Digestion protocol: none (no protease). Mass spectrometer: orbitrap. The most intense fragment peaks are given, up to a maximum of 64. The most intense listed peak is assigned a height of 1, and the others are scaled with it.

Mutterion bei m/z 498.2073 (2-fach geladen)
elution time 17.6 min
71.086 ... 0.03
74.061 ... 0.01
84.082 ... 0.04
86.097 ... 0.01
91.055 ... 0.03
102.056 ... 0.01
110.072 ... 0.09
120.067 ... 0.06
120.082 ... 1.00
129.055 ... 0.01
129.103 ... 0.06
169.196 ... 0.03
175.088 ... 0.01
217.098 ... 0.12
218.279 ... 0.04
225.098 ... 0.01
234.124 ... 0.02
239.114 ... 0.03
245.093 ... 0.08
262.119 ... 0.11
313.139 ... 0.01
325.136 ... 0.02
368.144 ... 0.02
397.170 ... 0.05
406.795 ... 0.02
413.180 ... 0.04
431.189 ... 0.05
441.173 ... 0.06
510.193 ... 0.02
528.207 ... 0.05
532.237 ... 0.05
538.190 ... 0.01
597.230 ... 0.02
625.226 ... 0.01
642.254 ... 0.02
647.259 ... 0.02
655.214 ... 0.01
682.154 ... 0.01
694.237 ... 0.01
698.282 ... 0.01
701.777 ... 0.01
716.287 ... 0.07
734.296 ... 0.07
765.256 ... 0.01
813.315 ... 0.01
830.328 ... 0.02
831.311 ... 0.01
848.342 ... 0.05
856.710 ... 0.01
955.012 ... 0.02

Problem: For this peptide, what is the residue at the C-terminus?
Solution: That is threonine (T).

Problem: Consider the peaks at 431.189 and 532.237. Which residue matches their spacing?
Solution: The gap comes to 101.048. The residue that fits is threonine (T), residue mass 101.048.

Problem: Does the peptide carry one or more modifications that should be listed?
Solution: Nope.

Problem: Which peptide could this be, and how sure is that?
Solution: FNSDTHSST (prob. 0.99)

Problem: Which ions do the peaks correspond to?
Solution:
y1+ +T: 120.067
y4+ +HSS: 431.189
y5+ +T: 532.237
y6+ +D: 647.259
y7+ +S: 734.296
y8+ +N: 848.342
b2+ +FN: 262.119
y1-H2O+: 102.056
y4-H2O+: 413.180
y7-H2O+: 716.287
y8-H2O+: 830.328
y8-NH3+: 831.311
b2-NH3+: 245.093
a2+: 234.124
internal-HS: 225.098
internal-TH: 239.114
internal-SDTH: 441.173
imm T: 74.061
imm H: 110.072
imm F: 120.082

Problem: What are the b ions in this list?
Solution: b2.

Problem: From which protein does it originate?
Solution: Glyceraldehyde-3-phosphate dehydrogenase (GAPDH, P04406), residues 286 to 294.